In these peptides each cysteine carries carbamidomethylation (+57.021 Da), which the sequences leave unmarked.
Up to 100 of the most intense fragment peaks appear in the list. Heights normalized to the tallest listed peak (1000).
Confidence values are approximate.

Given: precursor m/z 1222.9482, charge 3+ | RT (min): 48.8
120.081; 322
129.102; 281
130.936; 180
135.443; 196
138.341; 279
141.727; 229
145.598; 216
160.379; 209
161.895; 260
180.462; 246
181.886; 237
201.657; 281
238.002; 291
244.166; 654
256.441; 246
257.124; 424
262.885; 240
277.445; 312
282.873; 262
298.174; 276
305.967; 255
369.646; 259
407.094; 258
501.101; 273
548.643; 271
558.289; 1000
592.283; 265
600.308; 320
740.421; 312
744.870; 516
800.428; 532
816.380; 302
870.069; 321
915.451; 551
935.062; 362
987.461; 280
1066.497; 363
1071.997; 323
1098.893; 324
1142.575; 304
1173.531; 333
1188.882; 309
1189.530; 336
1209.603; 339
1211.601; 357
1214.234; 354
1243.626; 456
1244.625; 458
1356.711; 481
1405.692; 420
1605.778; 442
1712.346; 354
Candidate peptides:
* QQPGHEGVTQQTLTLTFNSSGVLTNIDNKPALSGN (prob. 0.60)
* none of these (prob. 0.40)
Neutral mass: 3665.823 Da
Fragment assignments: 120.081 immonium F | 257.124 b2 | 558.289 y6 | 800.428 y8 | 915.451 y9 | 1142.575 y11 | 1173.531 b11-17 | 1243.626 y12 | 1244.625 y12 iso1 | 1356.711 y13

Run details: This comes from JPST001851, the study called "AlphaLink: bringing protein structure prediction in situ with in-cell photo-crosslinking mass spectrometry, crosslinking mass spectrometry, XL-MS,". The sample derives from Escherichia coli. Escherichia coli K12 cells were grown with the photo-reactive amino acid photo-leucine and UV crosslinked in vivo; the membrane fraction was digested and crosslinked peptides enriched by strong cation exchange and size-exclusion chromatography. The crosslinks serve as distance restraints for AlphaLink, a modified AlphaFold2 that integrates experimental contacts into structure prediction. Experimental condition: run type: fraction series; strain: K12; material: cells; treatment: photo-leucine labelling and in-cell UV crosslinking; dose: 0.75 mM photo-leucine; time: 22 h growth; medium: M9 minimal medium with 0.2% glucose; extract: membrane fraction, crosslinked peptides enriched by SCX and SEC; fraction: SCX20_SEC6. Proteins were cut into peptides with trypsin. Which instrument? Orbitrap Fusion Lumos.